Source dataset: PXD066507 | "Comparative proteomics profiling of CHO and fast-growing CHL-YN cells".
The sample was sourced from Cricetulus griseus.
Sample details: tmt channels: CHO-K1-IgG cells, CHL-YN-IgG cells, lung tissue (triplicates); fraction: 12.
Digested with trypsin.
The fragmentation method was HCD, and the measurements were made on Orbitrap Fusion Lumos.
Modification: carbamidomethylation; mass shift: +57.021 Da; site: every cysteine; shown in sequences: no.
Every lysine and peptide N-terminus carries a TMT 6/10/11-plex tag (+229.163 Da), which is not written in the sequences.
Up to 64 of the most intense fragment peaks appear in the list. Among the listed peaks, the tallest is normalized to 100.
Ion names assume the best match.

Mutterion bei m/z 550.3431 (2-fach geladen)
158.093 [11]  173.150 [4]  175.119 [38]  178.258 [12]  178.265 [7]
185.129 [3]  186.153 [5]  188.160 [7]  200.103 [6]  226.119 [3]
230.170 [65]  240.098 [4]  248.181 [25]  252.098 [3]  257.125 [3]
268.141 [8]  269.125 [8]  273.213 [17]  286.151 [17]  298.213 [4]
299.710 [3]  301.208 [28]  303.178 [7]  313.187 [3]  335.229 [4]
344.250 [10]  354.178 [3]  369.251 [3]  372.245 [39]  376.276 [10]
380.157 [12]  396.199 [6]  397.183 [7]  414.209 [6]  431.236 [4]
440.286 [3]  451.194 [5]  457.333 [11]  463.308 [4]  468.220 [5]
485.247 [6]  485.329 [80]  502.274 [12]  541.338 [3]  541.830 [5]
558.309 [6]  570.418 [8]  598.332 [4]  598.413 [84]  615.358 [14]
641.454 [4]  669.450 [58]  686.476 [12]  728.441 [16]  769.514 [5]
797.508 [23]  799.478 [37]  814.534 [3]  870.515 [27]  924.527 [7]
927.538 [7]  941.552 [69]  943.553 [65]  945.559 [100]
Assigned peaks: 175.12 [y1 +R] | 303.18 [y2 +Q] | 431.24 [y3 +Q] | 502.27 [y4 +A] | 615.36 [y5 +L] | 728.44 [y6 +L] | 799.48 [y7 +A] | 301.21 [b1 +A] | 372.25 [b2 +A] | 485.33 [b3 +L] | 598.41 [b4 +L] | 669.45 [b5 +A] | 797.51 [b6 +Q] | 158.09 [y1-NH3] | 286.15 [y2-NH3] | 414.21 [y3-NH3] | 485.25 [y4-NH3] | 598.33 [y5-NH3] | 273.21 [a1] | 344.25 [a2] | 457.33 [a3] | 570.42 [a4] | 641.45 [a5] | 769.51 [a6] | 541.34 [precursor-H2O^2] | 541.83 [precursor-NH3^2] | 185.13 [int AL] | 200.10 [int AQ] | 257.13 [int QQ] | 298.21 [int ALL] | 313.19 [int LAQ] | 369.25 [int ALLA] | 230.17 [intact tag]
Proposed sequence: AALLAQQR
How sure: almost certain, 99%
Calculated monoisotopic mass: 1098.6712 Da
Mass error: +0.4 ppm
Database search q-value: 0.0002
Residues the ladder does not order: none